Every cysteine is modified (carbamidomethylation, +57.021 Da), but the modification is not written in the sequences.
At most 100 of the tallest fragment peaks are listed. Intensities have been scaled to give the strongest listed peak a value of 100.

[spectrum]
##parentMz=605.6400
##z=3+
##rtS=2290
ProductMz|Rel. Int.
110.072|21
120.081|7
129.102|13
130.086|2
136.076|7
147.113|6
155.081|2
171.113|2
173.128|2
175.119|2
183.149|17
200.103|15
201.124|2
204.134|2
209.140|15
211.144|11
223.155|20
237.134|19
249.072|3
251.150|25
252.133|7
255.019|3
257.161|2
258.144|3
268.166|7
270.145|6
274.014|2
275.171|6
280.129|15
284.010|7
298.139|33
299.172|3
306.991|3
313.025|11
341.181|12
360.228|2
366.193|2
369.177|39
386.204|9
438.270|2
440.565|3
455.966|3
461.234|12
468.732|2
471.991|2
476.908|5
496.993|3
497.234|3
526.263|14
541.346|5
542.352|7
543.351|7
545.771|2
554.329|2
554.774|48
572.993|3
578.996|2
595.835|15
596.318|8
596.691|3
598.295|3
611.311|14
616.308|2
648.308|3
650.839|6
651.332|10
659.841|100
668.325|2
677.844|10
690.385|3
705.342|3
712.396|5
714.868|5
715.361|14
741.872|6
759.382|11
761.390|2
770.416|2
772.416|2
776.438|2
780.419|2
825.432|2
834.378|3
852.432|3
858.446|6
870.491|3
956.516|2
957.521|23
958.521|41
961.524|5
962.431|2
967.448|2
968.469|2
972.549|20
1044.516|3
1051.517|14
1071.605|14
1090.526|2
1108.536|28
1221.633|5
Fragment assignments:
110.072  immonium H
129.102  y1-H2O+
130.086  y1-NH3+
147.113  y1+
155.081  internal-GP
171.113  internal-VA
183.149  internal-PL-CO
200.103  internal-AQ
211.144  internal-PL
223.155  internal-LH-CO
251.150  internal-LH
257.161  y2-H2O+
258.144  y2-NH3+
268.166  internal-PLG
270.145  a3+
275.171  y2+
280.129  b3-H2O+
298.139  b3+
299.172  internal-VAQ
341.181  a4+
369.177  b4+
386.204  y3-H2O+
461.234  y4+
468.732  y8-H2O++
497.234  b5+
526.263  y9++
545.771  y10-H2O++
554.774  y10++
598.295  y5+
611.311  y11++
648.308  internal-PENLHG
650.839  y12-H2O++
651.332  y12-NH3++
659.841  y12++
677.844  b13++
714.868  y13-H2O++
715.361  y13-NH3++
759.382  y14++
825.432  y7+
852.432  y16++
1051.517  y9+
1090.526  y10-H2O+
1108.536  y10+
1221.633  y11+
Ranking:
1) (-17.03)-QSVAQPLGPENLHGEQK - 0.99
Mods: cyclisation to pyroglutamate on the N-terminus
Precursor mass error: +1.3 ppm
Bonds covered: 12 of 16
Protein: Ubiquitin carboxyl-terminal hydrolase 20 (USP20, Q9Y2K6)
Location: 890-906
Organism: Homo sapiens
Neutral mass: 1813.898 Da

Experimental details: The sample derives from Homo sapiens. Enzyme: trypsin. Frag. method: HCD.